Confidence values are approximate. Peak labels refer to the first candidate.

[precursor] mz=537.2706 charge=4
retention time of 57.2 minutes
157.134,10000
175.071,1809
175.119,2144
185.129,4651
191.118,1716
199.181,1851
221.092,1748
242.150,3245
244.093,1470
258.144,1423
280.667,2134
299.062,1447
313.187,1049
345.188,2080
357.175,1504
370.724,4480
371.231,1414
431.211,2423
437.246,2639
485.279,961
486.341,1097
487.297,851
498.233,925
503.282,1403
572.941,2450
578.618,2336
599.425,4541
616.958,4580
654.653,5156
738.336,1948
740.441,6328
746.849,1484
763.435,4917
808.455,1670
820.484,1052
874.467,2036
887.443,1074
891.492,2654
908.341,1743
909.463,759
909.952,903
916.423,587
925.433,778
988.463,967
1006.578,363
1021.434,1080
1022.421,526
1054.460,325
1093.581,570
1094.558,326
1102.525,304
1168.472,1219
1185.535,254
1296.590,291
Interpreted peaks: a2 (157.13); y17+++ (654.65); b2 (185.13); y16+++ (616.96); y7++ (431.21); y15+++ (578.62); y1 (175.12); y4++ (280.67); y5++ (345.19); y13-NH3++ (738.34); LDQ internal (357.18); y13++ (746.85); y13+++ (498.23); y16-NH3++ (916.42)
Top candidate: ALLDQLMGTARDGDETRQR - 0.90
Modifications: none | Formula: C86H148N30O32S | Calculated mass: 2145.0597 Da | Intensity explained: 39% | Bonds covered: 8 of 18 | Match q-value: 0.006 | Protein match: Putative RNA-binding protein Luc7-like 1 (Luc7l, Q9CYI4) | Protein positions: 9-27 | Protein's organism: Mus musculus | Order not fixed by the main ion series: A1-L2, Q5-L6, M7-D12, G13-D14, T16-Q18

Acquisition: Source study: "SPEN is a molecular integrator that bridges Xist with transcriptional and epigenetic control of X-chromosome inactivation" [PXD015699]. The sample material stems from Mus musculus. Experimental condition: material: nuclear extract; extract: GFP-trap immunoprecipitate. Digestion protease: trypsin. Peptides were fragmented with HCD and the spectra were recorded on Q Exactive HF-X.